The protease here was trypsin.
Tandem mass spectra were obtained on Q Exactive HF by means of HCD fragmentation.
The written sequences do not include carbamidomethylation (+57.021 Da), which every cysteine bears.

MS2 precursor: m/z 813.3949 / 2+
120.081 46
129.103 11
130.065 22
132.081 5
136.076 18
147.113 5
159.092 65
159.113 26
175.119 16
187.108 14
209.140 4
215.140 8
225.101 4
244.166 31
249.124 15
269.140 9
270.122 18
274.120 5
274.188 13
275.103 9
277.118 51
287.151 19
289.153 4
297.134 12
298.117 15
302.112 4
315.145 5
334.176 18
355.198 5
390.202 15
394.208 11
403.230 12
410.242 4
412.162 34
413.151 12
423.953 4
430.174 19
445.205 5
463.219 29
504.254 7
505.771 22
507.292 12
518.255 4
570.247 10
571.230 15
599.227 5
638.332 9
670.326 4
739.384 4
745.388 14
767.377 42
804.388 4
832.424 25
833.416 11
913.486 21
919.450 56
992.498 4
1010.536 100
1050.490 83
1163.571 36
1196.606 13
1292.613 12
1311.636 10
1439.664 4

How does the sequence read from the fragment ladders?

With m/z 813.3949 and charge 2+, the precursor has a neutral mass of 1624.775 Da.

Series: y; read from: C-terminus; start: water plus a proton (19.018):
y1 175.119: +156.101 = R
y2 274.188: +99.069 = V
y3 403.230: +129.042 = E
y4 518.255: +115.025 = D
y6 745.388: +227.133 = a mass that would fit A + R, or L/I + N, or Q + V
y7 832.424: +87.036 = S
y8 919.450: +87.026 = S
y9 1050.490: +131.040 = M
y10 1163.571: +113.081 = L/I
y11 1292.613: +129.042 = E
Beyond the last y ion, up to the whole peptide (MH+): 333.17 = an unresolved gap

Starting from a proton (1.007), the b series reads from the N-terminus:
b2 187.108: +186.101 = a mass that would fit S + V
b3 334.176: +147.068 = F
b4 463.219: +129.043 = E

Reading, N- to C-terminus: {186.101}FELMSS{227.133}DEVR (unresolved stretches are given as masses). L stands for leucine or isoleucine, which have the same mass.

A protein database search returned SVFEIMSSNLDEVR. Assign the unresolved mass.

186.101: SV, 186.100 by calculation
227.133: NL, 227.127 by calculation
Total: 1624.777 Da calculated, 1624.775 Da from the precursor.

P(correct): 0.99
Annotated peaks:
imm. F: 120.081
a2: 159.113
y1: 175.119
b2: 187.108
y2: 274.188
b3: 334.176
int. FEI: 390.202
y3: 403.230
b4-H2O: 445.205
b4: 463.219
y4: 518.255
y6: 745.388
p-H2O 2+: 804.388
y7: 832.424
y8: 919.450
y9: 1050.490
y10: 1163.571
y11: 1292.613